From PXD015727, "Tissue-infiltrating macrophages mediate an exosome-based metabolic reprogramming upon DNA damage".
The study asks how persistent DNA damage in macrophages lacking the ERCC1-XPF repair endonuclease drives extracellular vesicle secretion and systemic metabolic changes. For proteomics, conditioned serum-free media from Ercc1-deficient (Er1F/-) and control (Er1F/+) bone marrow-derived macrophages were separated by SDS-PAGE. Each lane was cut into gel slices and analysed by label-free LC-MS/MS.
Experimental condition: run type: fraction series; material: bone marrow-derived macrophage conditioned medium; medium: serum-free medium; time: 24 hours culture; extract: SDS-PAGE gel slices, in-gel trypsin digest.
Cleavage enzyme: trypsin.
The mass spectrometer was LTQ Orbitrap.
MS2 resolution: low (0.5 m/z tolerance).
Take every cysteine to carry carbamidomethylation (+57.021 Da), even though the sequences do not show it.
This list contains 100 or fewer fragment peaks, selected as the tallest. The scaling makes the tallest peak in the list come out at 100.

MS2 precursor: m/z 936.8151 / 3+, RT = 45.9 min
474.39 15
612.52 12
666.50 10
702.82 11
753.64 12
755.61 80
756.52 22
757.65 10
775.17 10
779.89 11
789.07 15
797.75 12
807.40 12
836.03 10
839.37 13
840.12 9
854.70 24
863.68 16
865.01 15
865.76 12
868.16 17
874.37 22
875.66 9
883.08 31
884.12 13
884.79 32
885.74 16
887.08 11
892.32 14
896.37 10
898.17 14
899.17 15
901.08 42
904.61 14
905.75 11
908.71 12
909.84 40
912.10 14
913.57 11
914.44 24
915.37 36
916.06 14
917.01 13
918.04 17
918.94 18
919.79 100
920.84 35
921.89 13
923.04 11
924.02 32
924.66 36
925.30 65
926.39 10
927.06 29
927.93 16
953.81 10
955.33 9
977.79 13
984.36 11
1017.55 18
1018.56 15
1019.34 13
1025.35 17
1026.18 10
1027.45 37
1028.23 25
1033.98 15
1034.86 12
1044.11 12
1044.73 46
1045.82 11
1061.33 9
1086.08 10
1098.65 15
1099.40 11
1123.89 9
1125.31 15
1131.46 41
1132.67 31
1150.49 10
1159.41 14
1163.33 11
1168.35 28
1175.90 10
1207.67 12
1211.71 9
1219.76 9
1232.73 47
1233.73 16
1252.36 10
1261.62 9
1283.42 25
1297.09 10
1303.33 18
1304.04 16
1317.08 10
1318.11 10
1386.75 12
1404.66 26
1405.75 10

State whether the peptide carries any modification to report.
No, none.

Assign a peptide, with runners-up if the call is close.
LEKLQLEYCNLTATSCEPLASVLR
Assignment confidence: near certain, 99%

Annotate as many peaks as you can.
y_7+ (755.61) | y_11+ (1232.73) | y_9+ (1044.73) | y_10+ (1131.46) | b_17++ (1027.45) | y_8+ (884.79) | b_15++ (883.08) | b_20++ (1168.35) | y_13+ or b_11+ (1404.66) | b_7+ (854.70) | y_7+ iso1 (756.52) | b_8+ (1017.55) | y_11+ iso1 (1233.73) | y_8+ iso1 (885.74) | y_4+ (474.39) | b_13++ (789.07) | b_8+ iso1 (1018.56) | b_5+ (612.52) | b_12++ (753.64) | y_20++ (1163.33) | y_9+ iso1 (1045.82) | b_23++ (1318.11) | b_21++ (1211.71) | y_21++ (1219.76)

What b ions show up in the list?
b5, b7, b8, b12, b13, b15, b17, b20, b21 and b23.

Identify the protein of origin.
Ribonuclease inhibitor (Rnh1, Q91VI7), residues 139 to 162.

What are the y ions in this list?
y4, y7, y8, y9, y10, y11, y20 and y21.

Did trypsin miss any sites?
Uncut after K3; total 1.